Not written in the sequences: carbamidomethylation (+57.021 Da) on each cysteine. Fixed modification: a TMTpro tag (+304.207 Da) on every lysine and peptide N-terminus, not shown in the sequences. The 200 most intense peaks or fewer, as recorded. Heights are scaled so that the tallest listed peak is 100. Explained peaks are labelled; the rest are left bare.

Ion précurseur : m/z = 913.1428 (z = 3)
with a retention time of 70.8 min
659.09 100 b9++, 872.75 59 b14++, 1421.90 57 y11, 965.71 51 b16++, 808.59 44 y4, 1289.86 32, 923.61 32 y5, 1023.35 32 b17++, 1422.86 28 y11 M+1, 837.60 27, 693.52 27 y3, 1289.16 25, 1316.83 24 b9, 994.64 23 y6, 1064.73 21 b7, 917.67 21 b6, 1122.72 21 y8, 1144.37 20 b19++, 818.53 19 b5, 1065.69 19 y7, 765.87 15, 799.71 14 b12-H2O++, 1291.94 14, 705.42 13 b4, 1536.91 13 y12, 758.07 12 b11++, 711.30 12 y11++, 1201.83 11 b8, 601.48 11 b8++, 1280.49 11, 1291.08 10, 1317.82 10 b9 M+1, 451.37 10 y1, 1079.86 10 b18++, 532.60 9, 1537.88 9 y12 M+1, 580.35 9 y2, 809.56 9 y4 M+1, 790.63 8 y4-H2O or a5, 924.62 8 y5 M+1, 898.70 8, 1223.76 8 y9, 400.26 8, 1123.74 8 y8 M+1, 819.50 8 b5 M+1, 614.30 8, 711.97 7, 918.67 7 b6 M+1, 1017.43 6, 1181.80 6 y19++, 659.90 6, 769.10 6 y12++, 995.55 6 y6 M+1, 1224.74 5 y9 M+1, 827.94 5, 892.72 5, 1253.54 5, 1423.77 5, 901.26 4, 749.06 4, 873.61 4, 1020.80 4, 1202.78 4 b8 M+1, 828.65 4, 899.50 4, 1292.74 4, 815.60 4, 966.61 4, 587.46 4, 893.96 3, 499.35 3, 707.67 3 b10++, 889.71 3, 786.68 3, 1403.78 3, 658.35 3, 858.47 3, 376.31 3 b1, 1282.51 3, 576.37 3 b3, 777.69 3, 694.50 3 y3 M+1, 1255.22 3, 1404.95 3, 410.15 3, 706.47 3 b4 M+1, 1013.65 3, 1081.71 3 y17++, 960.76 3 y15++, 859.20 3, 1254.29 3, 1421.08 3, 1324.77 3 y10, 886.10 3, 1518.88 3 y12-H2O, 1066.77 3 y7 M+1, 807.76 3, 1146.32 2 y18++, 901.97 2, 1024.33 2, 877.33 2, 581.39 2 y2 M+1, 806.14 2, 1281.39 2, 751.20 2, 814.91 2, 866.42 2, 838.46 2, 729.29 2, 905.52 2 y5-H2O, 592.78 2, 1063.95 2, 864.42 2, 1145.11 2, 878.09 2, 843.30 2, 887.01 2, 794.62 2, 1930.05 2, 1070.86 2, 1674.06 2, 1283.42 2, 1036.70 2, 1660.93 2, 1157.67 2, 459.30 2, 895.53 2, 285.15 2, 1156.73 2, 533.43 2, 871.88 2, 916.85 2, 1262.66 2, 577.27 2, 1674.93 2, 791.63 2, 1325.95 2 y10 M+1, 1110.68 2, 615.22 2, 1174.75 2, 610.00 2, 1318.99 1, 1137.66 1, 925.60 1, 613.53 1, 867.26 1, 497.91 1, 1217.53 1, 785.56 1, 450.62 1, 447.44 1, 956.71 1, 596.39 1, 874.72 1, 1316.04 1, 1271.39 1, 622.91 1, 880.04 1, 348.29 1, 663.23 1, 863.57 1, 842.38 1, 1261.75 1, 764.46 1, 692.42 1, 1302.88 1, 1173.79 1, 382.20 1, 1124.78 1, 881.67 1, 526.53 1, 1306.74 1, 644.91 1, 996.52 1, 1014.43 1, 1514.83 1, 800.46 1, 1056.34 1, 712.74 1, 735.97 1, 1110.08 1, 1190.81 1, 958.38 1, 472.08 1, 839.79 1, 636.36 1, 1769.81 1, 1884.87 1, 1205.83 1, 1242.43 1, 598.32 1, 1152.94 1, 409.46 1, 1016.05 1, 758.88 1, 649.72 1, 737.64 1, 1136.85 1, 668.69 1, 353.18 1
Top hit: AAEELVFHDPTTGAAN[Deamidated]DIEK
Confidence: high, 98%
Mods: deamidation on N16; Chemical formula: C108[13C]14H191N25[15N]4O41; Theoretical neutral mass: 2736.4103 Da; Precursor mass error: -1.4 ppm; Explained intensity: 66%; Cleavages seen: 19 of 19; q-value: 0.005; Protein: ATP-dependent zinc metalloprotease FtsH (ftsH, A0A5P2D8G9); Position in protein: 495-514; Protein's organism: Streptomyces venezuelae; Residues the ladder does not order: none

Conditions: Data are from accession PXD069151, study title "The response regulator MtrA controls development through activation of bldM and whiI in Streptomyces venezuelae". The sample originates from Streptomyces venezuelae. Sample conditions: strain: NRRL B-65442; material: mycelium from agar colonies; time: 5 days; mixed channels: wild type and mtrA deletion, each on MYM agar and R2YE agar; genome: NZ_CP018074.1. The proteins were cleaved with trypsin. Which instrument and fragmentation? Orbitrap Eclipse and CID. MS2 resolution: low (0.5 m/z tolerance).